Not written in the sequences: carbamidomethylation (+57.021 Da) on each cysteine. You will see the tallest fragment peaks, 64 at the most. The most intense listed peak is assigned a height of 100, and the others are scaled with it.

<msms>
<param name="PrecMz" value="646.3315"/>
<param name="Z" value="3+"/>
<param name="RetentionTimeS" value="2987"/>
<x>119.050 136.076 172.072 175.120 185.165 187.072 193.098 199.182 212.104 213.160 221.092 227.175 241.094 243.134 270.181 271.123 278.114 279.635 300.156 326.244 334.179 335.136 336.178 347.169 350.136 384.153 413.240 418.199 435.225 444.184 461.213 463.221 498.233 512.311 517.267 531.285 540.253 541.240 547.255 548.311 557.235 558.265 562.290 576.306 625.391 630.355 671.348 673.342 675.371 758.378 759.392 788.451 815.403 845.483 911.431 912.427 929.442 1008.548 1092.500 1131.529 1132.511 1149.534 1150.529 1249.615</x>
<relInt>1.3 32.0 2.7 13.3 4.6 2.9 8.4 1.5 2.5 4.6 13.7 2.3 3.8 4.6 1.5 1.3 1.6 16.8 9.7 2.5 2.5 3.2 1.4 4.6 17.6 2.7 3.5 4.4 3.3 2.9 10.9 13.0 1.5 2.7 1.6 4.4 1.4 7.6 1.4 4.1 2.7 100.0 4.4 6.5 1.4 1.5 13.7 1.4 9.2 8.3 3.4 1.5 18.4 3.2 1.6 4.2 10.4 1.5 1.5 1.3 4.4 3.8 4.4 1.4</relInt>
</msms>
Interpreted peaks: y1 = 175.120 | y3 = 347.169 | y4 = 461.213 | y5 = 558.265 | y5^2+ = 279.635 | y6 = 671.348 | y6^2+ = 336.178 | y7 = 758.378 | y8 = 815.403 | y9 = 929.442 | y10 = 1092.500 | y11 = 1149.534 | b2 = 221.092 | b3 = 350.136 | b4 = 463.221 | b5 = 576.306 | b6 = 675.371 | b7 = 788.451 | b8 = 845.483 | b9 = 1008.548 | y4-NH3 = 444.184 | y5-H2O = 540.253 | y5-NH3 = 541.240 | y5-NH3^2+ = 271.123 | y9-H2O = 911.431 | y9-NH3 = 912.427 | y11-H2O = 1131.529 | y11-NH3 = 1132.511 | b12-NH3 = 1249.615 | a2 = 193.098 | a4 = 435.225 | a5 = 548.311 | NG internal = 172.072 | IV-CO internal = 185.165 | GE internal = 187.072 | LI-CO internal = 199.182 | PN internal = 212.104 | IV internal = 213.160 | LI internal = 227.175 | EL internal = 243.134 | VLG internal = 270.181 | YN internal = 278.114 | GEL internal = 300.156 | LIV internal = 326.244 | LGY internal = 334.179 | GYN internal = 335.136 | PNGD internal = 384.153 | GELI internal = 413.240 | immonium Y = 136.076 | y11 iso1 = 1150.529
Rank 1: YGELIVLGYNGSLPNGDR (99%)
Modifications: none
Molecular formula: C86H133N23O28
Calculated monoisotopic mass: 1935.9690 Da
Precursor mass error: +1.9 ppm
Intensity explained: 92%
Cleavages seen: 15 of 17
Source protein: E3 ubiquitin-protein ligase pellino homolog 1 (PELI1, Q96FA3)
Location: 17-34

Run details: The analysed material came from Homo sapiens. Protein cleavage by trypsin. These are HCD spectra.